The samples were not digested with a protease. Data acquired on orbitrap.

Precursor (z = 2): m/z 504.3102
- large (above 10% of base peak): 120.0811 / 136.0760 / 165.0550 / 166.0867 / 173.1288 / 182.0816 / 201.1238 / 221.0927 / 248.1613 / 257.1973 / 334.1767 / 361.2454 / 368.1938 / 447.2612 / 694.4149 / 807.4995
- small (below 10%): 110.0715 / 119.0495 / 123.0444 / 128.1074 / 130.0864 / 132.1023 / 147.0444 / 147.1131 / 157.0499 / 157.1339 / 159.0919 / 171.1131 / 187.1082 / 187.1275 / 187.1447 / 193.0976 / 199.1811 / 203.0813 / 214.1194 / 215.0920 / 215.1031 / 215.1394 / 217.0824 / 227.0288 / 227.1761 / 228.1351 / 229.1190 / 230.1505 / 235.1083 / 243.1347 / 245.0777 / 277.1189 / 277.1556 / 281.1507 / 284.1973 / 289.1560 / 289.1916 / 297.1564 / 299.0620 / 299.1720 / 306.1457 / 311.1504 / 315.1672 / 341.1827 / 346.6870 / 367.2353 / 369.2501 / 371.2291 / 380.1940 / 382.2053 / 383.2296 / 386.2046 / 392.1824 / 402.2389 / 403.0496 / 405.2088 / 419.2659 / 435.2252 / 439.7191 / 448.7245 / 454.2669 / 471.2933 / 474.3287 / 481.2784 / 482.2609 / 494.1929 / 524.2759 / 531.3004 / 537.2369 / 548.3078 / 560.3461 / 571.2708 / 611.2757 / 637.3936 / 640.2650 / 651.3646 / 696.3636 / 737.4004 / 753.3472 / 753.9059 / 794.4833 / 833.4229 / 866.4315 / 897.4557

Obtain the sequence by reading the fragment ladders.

For the precursor at m/z 504.3102 in charge state 2+, the neutral mass is 1006.606 Da.

y ions read from the C-terminal end; the starting point is water plus a proton (19.018):
y1 147.1131: +128.0953 = K
y2 248.1613: +101.0482 = T
y3 361.2454: +113.0841 = L/I
y4 474.3287: +113.0833 = L/I
y5 637.3936: +163.0649 = Y
y6 694.4149: +57.0213 = G
y7 807.4995: +113.0846 = L/I
Difference between MH+ and the last y ion: 200.11 = perhaps L/I + S, or T + V (order unknown)

b ladder (N-terminus first), start = proton (1.007):
b2 201.1238: +200.1165 = perhaps L/I + S, or T + V (order unknown)
b4 371.2291: +170.1053 = perhaps A + V, or G + L/I (order unknown)

Putting the steps together: <gap 200.1165>LGYLLTK. This is not a full sequence. Read L as L or I.

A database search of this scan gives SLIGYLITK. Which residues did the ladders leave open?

- SL: calculated 200.116, observed 200.1165
Whole peptide: calculated 1006.606 Da, measured 1006.606.

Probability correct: 0.99
Fragment matches:
130.0864 → y1-NH3
136.0760 → imm. Y
147.1131 → y1
173.1288 → a2
201.1238 → b2
230.1505 → y2-H2O
248.1613 → y2
284.1973 → internal LIG
334.1767 → internal IGY
361.2454 → y3
371.2291 → b4
447.2612 → internal LIGY
474.3287 → y4
637.3936 → y5
694.4149 → y6
807.4995 → y7